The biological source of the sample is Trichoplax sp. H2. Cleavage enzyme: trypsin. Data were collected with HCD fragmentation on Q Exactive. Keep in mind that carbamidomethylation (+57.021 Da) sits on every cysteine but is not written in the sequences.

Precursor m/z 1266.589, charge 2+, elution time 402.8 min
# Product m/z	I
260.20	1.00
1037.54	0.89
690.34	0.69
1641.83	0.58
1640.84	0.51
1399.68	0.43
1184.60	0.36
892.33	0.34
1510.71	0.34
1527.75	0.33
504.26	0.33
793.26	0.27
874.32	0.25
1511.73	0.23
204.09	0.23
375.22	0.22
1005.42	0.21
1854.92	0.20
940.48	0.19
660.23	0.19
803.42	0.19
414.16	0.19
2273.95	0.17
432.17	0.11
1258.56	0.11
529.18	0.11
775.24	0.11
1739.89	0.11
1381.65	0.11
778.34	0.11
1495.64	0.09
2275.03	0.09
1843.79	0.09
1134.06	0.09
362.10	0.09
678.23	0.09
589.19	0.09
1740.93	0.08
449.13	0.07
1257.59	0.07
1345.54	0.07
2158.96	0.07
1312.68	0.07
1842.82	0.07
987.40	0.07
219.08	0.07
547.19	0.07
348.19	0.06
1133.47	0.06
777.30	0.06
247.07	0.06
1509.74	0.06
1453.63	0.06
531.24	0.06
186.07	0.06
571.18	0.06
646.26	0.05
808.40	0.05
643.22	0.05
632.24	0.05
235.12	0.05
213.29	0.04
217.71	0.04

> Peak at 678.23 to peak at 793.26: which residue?
The gap equals 115.03 and corresponds to aspartate (D), which has a residue mass of 115.03.

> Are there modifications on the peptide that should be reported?
No, there is none to report.

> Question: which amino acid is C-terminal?
Lysine (K).

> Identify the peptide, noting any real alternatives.
DMDSGTADVIQSQFPHLWEDIK (high)

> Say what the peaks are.
mz,ion
219.08,a2
235.12,internal-PH
247.07,b2
260.20,y2
362.10,b3
375.22,y3
449.13,b4
504.26,y4
589.19,b6-H2O
660.23,b7-H2O
678.23,b7
690.34,y5
775.24,b8-H2O
778.34,internal-PHLWED
793.26,b8
803.42,y6
874.32,b9-H2O
892.33,b9
940.48,y7
987.40,b10-H2O
1005.42,b10
1037.54,y8
1133.47,b11
1184.60,y9
1257.59,parent-H2O^2
1312.68,y10
1399.68,y11
1495.64,b14
1509.74,y12-H2O
1510.71,y12-NH3
1527.75,y12
1640.84,y13
1641.83,y13 M+1
1739.89,y14
1842.82,b17
1854.92,y15